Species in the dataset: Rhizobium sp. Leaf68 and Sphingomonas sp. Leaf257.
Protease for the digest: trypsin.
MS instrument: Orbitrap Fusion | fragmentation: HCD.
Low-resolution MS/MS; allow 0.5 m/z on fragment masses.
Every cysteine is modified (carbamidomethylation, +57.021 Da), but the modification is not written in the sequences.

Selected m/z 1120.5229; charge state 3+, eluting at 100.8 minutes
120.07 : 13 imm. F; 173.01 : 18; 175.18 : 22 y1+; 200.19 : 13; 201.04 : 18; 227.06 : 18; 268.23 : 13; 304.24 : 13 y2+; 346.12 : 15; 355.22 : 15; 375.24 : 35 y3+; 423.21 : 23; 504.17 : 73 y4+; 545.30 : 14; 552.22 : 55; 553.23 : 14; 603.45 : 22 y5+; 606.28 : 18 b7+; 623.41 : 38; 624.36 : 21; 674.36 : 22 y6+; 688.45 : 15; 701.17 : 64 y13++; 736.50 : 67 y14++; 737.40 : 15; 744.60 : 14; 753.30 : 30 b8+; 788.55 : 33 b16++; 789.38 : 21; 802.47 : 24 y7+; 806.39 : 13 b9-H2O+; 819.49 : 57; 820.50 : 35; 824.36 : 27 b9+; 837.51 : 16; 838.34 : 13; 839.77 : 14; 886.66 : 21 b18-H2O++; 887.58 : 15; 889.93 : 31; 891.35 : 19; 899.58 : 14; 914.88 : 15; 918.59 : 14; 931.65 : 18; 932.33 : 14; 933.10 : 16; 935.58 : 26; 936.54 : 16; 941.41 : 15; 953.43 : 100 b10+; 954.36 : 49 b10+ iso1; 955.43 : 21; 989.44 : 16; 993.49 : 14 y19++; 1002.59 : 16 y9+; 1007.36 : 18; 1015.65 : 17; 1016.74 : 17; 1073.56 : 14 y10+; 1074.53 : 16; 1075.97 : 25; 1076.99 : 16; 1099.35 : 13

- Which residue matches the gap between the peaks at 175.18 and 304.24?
  Difference 129.06, in line with glutamate (E) (residue mass 129.04).

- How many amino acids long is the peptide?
  Peptide length = 33 residues.

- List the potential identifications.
  SGADFGAM(+15.99)AEPPVEEALTVAPTEAAEQAVEAER
Match probability: 0.99

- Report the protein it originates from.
  Small ribosomal subunit protein uS2 (rpsB, A0A147J5C0, Sphingomonas sanguinis), residues 233 to 265.

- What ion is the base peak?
  The peak at m/z 953.43 belongs to b10+, i.e. the first 10 residues (SGADFGAMAE), charge 1+.

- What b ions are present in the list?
  b7, b8, b9, b10 and b16.